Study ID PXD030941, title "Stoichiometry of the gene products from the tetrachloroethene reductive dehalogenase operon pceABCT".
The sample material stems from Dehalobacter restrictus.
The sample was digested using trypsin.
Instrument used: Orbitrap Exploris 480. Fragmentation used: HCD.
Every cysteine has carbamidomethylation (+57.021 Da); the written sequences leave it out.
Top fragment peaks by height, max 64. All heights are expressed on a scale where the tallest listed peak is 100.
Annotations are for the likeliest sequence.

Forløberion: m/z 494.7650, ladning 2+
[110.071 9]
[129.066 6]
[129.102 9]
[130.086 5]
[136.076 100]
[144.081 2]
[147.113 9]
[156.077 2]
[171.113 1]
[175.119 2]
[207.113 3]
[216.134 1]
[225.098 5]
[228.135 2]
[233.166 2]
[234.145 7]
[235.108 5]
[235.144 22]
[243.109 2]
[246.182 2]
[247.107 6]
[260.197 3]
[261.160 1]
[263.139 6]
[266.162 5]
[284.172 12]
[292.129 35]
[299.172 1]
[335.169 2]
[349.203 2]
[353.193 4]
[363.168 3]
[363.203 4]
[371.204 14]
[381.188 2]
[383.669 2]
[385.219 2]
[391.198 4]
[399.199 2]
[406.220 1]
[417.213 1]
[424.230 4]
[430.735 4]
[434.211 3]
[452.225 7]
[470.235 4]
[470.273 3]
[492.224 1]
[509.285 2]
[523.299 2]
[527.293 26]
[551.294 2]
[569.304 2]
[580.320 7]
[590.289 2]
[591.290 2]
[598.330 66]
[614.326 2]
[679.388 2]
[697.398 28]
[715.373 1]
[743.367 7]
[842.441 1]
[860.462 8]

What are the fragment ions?
m/z 147.113: y1
m/z 284.172: y2
m/z 371.204: y3
m/z 470.273: y4
m/z 527.293: y5
m/z 598.330: y6
m/z 697.398: y7
m/z 349.203: y7++
m/z 860.462: y8
m/z 430.735: y8++
m/z 129.066: b2
m/z 292.129: b3
m/z 391.198: b4
m/z 129.102: y1-H2O
m/z 130.086: y1-NH3
m/z 266.162: y2-H2O
m/z 353.193: y3-H2O
m/z 509.285: y5-H2O
m/z 580.320: y6-H2O
m/z 679.388: y7-H2O
m/z 363.203: a4
m/z 171.113: internal VA
m/z 207.113: internal AY-CO
m/z 225.098: internal SH
m/z 228.135: internal VAG
m/z 235.108: internal AY
m/z 235.144: internal YV-CO
m/z 263.139: internal YV
m/z 381.188: internal GVSH
m/z 110.071: imm. H
m/z 136.076: imm. Y

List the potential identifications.
1) GAYVAGVSHK: 99%

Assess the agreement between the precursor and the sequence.
theoretical_mz=494.7642; error=+1.7 ppm.

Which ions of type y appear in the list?
y1, y2, y3, y4, y5, y6, y7 and y8.

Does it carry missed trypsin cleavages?
Missed cleavages: none.

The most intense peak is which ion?
The signal at m/z 136.076 is annotated imm. Y: the immonium ion of tyrosine.